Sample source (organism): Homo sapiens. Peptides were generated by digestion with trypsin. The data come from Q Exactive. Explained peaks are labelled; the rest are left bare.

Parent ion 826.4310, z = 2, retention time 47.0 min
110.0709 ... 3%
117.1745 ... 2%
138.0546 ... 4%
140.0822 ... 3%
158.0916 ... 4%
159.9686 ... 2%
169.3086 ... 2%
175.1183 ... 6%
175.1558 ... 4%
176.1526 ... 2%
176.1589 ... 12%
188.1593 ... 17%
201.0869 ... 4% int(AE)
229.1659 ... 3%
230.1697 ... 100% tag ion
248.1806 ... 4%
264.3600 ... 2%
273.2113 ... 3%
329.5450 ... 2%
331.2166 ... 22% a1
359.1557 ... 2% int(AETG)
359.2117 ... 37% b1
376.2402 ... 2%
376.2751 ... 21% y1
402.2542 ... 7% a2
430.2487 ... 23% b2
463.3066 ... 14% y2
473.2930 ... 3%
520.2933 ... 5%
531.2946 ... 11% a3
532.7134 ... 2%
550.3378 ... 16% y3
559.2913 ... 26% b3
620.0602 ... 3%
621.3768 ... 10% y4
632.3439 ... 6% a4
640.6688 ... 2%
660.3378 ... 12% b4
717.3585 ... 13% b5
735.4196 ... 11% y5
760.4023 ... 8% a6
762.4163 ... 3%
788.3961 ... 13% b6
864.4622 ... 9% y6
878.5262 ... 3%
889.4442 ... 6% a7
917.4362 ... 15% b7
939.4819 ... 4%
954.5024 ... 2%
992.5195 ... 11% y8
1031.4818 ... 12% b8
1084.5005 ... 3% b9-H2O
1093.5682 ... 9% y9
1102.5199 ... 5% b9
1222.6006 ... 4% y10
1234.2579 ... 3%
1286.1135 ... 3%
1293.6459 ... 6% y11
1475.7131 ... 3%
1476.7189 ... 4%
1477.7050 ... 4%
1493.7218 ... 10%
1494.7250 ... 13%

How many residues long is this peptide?
Number of residues: 12.

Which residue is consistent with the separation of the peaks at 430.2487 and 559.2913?
The gap comes to 129.0426. The residue that fits is glutamate (E), residue mass 129.0426.

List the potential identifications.
(tmt)-EAETGAENASSK(tmt)
Match confidence: 99%

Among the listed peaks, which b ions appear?
b1, b2, b3, b4, b5, b6, b7, b8 and b9.

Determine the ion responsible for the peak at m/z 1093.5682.
Identity of m/z 1093.5682: y9 - the last 9 residues (TGAENASSK), charge 1+.